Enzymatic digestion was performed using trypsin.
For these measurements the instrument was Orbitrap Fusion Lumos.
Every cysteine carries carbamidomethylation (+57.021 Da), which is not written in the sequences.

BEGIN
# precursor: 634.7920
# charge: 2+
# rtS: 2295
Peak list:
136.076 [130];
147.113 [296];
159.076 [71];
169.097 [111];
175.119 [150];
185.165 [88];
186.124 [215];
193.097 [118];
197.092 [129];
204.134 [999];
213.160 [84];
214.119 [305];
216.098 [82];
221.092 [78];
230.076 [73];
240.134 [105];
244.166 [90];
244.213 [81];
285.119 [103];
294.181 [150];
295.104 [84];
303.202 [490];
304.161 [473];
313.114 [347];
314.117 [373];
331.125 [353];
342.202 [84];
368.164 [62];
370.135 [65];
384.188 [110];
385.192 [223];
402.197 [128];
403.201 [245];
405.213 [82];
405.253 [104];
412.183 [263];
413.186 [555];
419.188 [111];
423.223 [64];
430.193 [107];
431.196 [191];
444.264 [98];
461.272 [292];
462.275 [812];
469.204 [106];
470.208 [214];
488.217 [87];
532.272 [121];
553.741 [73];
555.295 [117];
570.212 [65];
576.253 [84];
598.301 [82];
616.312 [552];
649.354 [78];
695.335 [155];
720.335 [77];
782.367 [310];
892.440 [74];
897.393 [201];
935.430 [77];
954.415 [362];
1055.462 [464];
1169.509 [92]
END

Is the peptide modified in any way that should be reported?
No.

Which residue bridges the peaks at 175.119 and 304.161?
gap=129.042; residue=glutamate (E); residue mass=129.043

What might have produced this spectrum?
VNTGDSYIDER
Estimated probability: 0.99

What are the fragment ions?
y1: 175.119
y2: 304.161
y3: 419.188
y4: 532.272
y5: 695.335
y6: 782.367
y7: 897.393
y8: 954.415
y9: 1055.462
y10: 1169.509
b2: 214.119
y10-H2O 2+: 576.253
b2-NH3: 197.092
b5-H2O: 469.204
a2: 186.124
immonium Y: 136.076

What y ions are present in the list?
y1, y2, y3, y4, y5, y6, y7, y8, y9 and y10.

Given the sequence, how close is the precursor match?
theoretical_mz=634.7913; error=+1.1 ppm.